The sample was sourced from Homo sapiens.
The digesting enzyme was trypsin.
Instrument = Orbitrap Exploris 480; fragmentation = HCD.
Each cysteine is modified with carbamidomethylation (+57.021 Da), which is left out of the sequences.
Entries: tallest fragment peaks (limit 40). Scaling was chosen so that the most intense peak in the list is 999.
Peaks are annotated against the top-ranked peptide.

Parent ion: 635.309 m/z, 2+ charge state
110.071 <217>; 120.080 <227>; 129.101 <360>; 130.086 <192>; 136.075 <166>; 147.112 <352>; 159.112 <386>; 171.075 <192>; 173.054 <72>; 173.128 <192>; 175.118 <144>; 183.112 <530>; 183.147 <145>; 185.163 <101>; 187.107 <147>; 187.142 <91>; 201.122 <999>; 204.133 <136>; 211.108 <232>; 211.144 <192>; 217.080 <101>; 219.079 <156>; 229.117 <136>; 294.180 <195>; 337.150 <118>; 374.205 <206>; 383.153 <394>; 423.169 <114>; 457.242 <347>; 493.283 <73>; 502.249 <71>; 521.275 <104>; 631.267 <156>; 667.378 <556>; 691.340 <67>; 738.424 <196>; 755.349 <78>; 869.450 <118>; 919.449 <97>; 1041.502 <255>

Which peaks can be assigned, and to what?
- 201.122: a2
- 667.378: y5
- 383.153: b4-H2O
- 129.101: y1-H2O
- 147.112: y1
- 457.242: y3
- 1041.502: y9
- 211.108: b2-H2O
- 120.080: immonium F
- 374.205: internal-PIY
- 294.180: y2
- 211.144: internal-PI
- 130.086: y1-NH3
- 136.075: immonium Y
- 183.147: internal-PI-CO
- 229.117: b2
- 869.450: y7
- 521.275: internal-PIYF
- 173.054: internal-GD

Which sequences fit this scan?
EVGDMAPIYFK
Estimated confidence: very strong, 99%

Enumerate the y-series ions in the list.
y1, y2, y3, y5, y7 and y9.

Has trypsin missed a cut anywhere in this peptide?
No missed cleavages.

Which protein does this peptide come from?
CWF19-like protein 2 (CWF19L2, Q2TBE0), residues 776 to 786.

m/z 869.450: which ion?
The peak at m/z 869.450 comes from y7, that is, the last 7 residues (MAPIYFK), charge 1+.